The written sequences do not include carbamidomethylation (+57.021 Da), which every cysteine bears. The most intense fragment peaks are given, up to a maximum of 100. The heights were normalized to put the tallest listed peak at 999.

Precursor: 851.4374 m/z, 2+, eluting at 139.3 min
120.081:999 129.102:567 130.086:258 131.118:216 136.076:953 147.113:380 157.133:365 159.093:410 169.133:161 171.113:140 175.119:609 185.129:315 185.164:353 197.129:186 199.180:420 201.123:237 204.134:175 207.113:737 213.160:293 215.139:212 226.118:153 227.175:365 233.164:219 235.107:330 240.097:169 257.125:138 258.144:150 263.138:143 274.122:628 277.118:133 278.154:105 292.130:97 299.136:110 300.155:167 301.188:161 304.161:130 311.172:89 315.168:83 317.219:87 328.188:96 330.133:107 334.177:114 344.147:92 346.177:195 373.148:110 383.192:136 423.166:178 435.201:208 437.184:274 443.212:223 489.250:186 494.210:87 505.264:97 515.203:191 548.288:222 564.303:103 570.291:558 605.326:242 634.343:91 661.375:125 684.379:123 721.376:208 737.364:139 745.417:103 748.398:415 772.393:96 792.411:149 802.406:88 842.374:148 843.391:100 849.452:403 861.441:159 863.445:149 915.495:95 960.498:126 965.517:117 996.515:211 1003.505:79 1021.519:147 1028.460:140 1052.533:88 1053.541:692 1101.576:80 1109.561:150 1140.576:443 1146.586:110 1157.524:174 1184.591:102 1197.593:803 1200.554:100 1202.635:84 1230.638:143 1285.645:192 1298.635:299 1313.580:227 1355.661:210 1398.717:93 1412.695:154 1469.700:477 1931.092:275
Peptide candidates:
1. IVDDIWVENLTAEGK - confident, 99%
Chemical formula: C76H120N18O26
Observed mass: 1700.860 Da
Marked peaks: 147.113 y1+, 204.134 y2+, 505.264 y5+, 861.441 y8+, 960.498 y9+, 1146.586 y10+, 213.160 b2+, 328.188 b3+, 443.212 b4+, 1197.593 b10+, 129.102 y1-H2O+, 130.086 y1-NH3+, 315.168 y3-H2O+, 185.164 a2+, 159.093 imm. W

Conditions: Species: Schistosoma mansoni. Sample conditions: material: male posterior third (back end); time: adult, 45 days after mouse infection; sex: male. The proteins had been digested by trypsin.